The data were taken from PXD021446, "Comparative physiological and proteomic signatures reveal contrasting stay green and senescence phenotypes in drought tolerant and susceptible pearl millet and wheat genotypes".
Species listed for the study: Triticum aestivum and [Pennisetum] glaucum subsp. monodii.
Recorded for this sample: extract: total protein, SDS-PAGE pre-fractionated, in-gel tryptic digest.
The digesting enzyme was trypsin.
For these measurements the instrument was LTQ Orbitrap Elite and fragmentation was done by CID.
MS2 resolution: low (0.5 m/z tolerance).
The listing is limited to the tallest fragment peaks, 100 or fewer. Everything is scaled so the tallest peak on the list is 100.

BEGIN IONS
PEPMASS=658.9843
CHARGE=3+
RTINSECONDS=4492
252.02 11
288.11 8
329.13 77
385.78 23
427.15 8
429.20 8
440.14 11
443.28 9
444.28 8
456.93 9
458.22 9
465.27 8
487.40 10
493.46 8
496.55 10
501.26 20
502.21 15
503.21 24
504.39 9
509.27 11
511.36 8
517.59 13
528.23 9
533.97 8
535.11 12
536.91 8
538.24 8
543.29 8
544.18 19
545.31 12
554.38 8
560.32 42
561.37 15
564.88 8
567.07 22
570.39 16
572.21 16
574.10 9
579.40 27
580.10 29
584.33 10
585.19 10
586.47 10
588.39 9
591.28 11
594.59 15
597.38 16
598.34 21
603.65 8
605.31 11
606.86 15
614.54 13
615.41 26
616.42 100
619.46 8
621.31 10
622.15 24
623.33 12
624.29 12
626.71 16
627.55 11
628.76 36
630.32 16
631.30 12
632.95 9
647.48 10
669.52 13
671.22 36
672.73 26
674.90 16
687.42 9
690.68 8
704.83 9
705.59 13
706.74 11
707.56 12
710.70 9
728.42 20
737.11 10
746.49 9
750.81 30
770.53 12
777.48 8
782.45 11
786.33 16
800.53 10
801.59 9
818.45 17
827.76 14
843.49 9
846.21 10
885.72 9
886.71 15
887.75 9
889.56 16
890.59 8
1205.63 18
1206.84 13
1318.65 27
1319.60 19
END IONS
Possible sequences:
1. DSTTASAALANSDLPGPGSSR, probability 99%
PTMs: none
Chemical formula: C79H131N25O34
Error: +1.0 ppm
Intensity explained: 30%
Neutral mass: 1973.931 Da
Residues the ladder does not order: D1-A7, A8-L9, A10-D13, P17-R21
Ions assigned: {"y_7++": 329.13, "b_5-H2O": 458.22, "y_5": 503.21, "y_5 M+1": 504.39, "b_12-H2O++": 536.91, "y_6-NH3": 543.29, "y_6": 560.32, "y_6 M+1": 561.37, "y_12++": 579.40, "b_7-H2O": 616.42, "y_14++": 671.22, "b_16++": 737.11, "y_8": 770.53, "b_9": 818.45, "b_13": 1205.63, "b_14": 1318.65, "b_14 M+1": 1319.60}